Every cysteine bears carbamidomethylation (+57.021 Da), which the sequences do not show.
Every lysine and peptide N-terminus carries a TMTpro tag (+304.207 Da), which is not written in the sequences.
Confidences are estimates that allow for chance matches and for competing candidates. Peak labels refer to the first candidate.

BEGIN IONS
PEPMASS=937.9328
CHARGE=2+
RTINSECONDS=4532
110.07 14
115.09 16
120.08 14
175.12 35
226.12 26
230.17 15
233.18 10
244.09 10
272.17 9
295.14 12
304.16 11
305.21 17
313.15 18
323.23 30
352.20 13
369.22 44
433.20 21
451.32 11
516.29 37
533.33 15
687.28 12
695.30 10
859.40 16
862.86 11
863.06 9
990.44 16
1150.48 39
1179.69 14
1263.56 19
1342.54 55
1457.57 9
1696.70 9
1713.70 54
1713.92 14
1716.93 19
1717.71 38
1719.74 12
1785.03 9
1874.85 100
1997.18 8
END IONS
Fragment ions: y1 +R = 175.12, y2 +E = 304.16, y3 +E = 433.20, y5 +FD = 695.30, y11 = 1342.54, y12 +D = 1457.57, b2 +LD = 533.33, p = 1874.85, F immonium = 120.08, intact tag = 305.21
Top hit: LDGMGCLEFDEER, high
Modifications: only the fixed ones; Theoretical neutral mass: 1873.8511 Da; Precursor mass error: -0.0 ppm; Share of listed intensity explained: 34%; Bonds covered: 6 of 12

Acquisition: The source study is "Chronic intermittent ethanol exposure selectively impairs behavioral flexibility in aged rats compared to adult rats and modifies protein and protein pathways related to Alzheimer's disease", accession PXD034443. The sample comes from Rattus norvegicus. Sample conditions: material: hippocampus; time: aged (70 weeks old at start); tmt mix: ethanol gavage and water gavage rats; fraction: 14. Peptides were generated by digestion with trypsin. The spectra were recorded on Q Exactive HF.